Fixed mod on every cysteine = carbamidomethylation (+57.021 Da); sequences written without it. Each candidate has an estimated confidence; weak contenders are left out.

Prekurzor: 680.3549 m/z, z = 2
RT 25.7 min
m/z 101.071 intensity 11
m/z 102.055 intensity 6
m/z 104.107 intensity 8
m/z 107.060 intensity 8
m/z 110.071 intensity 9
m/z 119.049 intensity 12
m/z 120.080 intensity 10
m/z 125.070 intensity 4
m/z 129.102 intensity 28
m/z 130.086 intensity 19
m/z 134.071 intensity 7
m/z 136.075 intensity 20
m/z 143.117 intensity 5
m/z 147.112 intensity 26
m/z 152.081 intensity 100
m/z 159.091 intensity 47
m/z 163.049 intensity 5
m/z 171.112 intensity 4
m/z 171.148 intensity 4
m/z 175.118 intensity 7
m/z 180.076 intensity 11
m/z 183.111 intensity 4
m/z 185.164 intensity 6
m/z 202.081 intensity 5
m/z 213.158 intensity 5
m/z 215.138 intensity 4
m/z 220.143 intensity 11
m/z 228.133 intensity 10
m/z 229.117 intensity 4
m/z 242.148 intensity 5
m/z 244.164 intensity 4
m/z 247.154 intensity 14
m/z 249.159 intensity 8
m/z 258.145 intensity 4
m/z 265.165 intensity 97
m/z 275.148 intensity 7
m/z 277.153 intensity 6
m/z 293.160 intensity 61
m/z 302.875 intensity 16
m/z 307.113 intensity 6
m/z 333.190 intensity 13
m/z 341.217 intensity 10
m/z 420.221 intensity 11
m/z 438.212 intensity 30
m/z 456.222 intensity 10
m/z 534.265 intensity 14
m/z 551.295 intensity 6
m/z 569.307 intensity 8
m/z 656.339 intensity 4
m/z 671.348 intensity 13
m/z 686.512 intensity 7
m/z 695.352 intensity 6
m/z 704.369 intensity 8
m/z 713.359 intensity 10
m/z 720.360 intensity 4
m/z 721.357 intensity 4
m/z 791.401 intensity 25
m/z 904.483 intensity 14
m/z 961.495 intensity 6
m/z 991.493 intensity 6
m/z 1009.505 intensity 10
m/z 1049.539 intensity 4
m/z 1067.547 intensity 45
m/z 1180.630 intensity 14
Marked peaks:
- y1 +K, 147.11
- y2 +W, 333.19
- y3 +S, 420.22
- y4 +N, 534.27
- y6 +GI, 704.37
- y7 +S, 791.40
- y8 +L, 904.48
- y9 +Y, 1067.55
- y10 +I, 1180.63
- b1 +(+42.01)-H, 180.08
- b2 +I, 293.16
- b3 +Y, 456.22
- b4 +L, 569.31
- b5 +S, 656.34
- b6 +G, 713.36
- y1-H2O, 129.10
- y1-NH3, 130.09
- y9-H2O, 1049.54
- b2-H2O, 275.15
- b3-H2O, 438.21
- b4-H2O, 551.30
- b6-H2O, 695.35
- b9-H2O, 1009.51
- a1, 152.08
- a2, 265.17
- prec-H2O^2, 671.35
- GI-CO internal, 143.12
- GI internal, 171.11
- NS internal, 202.08
- IN internal, 228.13
- IY-CO internal, 249.16
- LSG internal, 258.15
- IY internal, 277.15
- immonium H, 110.07
- immonium Y, 136.08
- immonium W, 159.09
Match: (+42.01)-HIYLSGINSWK
Est. probability: 70%
Alternative assignments: none close
Observed mass: 1358.695 Da

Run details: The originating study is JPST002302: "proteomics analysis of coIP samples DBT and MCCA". Derived from Mus musculus. Sample conditions: genotype: wild type; treatment: anti-DBT antibody pull-down. enzyme=trypsin. MS/MS on Q Exactive, fragmentation by HCD.